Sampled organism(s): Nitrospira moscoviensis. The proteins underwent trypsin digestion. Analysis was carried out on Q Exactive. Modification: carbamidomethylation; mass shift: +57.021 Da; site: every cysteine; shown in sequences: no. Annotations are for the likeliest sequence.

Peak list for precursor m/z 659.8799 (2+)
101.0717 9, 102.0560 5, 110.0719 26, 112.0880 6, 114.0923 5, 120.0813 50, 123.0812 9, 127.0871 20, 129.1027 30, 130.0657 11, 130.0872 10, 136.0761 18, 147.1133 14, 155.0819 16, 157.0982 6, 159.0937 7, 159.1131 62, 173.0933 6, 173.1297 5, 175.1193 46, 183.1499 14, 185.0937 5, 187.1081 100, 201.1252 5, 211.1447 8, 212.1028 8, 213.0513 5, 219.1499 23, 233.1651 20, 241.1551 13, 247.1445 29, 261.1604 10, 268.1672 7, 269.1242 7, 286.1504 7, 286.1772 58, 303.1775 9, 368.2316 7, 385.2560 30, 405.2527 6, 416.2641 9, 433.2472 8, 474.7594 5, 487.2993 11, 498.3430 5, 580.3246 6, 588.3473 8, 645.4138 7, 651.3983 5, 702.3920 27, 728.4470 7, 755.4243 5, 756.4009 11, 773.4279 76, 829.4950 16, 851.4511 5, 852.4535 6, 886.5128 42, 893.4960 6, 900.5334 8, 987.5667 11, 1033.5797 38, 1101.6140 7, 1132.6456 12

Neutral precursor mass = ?
1317.745 Da; that is (m/z − 1.00728) times 2.

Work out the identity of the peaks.
y1 175.1193 | y2 303.1775 | y3 416.2641 | y4 487.2993 | y5 588.3473 | y6 702.3920 | y7 773.4279 | y8 886.5128 | y9 1033.5797 | y10 1132.6456 | b2 187.1081 | b3 286.1772 | b4 433.2472 | y2-NH3 286.1504 | y7-H2O 755.4243 | y7-NH3 756.4009 | b3-H2O 268.1672 | a2 159.1131 | a4 405.2527 | internal TA-H2O 155.0819 | internal TA 173.0933 | internal VF-CO 219.1499 | internal FI-CO 233.1651 | internal VF 247.1445 | internal FI 261.1604 | immonium Q 101.0717 | immonium R-NH3 112.0880 | immonium F 120.0813

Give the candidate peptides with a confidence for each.
SVVFIANTAIQR
How sure: 99%